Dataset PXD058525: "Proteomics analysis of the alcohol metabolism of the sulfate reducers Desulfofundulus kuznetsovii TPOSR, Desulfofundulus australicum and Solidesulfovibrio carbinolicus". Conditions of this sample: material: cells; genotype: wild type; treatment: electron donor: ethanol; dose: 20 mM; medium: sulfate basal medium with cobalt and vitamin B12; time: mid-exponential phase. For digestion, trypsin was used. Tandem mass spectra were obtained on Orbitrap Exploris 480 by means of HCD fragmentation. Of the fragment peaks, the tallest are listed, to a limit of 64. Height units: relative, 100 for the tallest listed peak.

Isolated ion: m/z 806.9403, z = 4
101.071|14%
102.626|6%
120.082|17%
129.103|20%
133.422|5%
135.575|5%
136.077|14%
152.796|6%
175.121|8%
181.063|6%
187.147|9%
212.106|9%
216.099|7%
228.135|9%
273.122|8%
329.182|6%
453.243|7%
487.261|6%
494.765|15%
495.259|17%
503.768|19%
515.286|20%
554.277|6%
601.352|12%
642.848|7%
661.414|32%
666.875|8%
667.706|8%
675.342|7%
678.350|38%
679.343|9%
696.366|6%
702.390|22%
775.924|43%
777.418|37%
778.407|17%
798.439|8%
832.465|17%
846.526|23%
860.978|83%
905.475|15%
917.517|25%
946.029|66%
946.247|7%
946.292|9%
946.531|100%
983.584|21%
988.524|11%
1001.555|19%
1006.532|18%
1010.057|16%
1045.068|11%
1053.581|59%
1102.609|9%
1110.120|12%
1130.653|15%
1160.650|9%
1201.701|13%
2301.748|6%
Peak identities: 101.071 -> Imm-Q, 120.082 -> Imm-F, 136.077 -> Imm-Y, 175.121 -> y1, 216.099 -> int(SQ), 228.135 -> int(VQ), 273.122 -> int(SQG), 329.182 -> int(VQT), 453.243 -> b8²⁺, 494.765 -> b9-H2O²⁺, 495.259 -> b9-NH3²⁺, 503.768 -> b9²⁺, 515.286 -> b5, 601.352 -> y10²⁺, 661.414 -> y5, 666.875 -> y11²⁺, 678.350 -> b6, 696.366 -> b13²⁺, 702.390 -> y12²⁺, 775.924 -> y13²⁺, 777.418 -> b7, 832.465 -> y14²⁺, 846.526 -> y7, 860.978 -> y15²⁺, 905.475 -> b8, 917.517 -> y16²⁺, 946.029 -> y17²⁺, 946.531 -> y17²⁺+i, 983.584 -> y8, 988.524 -> b9-H2O, 1001.555 -> y18-NH3²⁺, 1006.532 -> b9, 1010.057 -> y18²⁺, 1045.068 -> y19-NH3²⁺, 1053.581 -> y19²⁺, 1110.120 -> y20²⁺, 1130.653 -> y9, 1160.650 -> y21²⁺, 1201.701 -> y10
Putative peptide: SGKELYVQTLSQGLGLFAMAFHGKPILYR (high)
Elemental formula: C150H234N38O39S
Precursor mass error: +3.2 ppm
Bonds covered: 20 of 28
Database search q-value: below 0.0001
Neutral mass: 3223.732 Da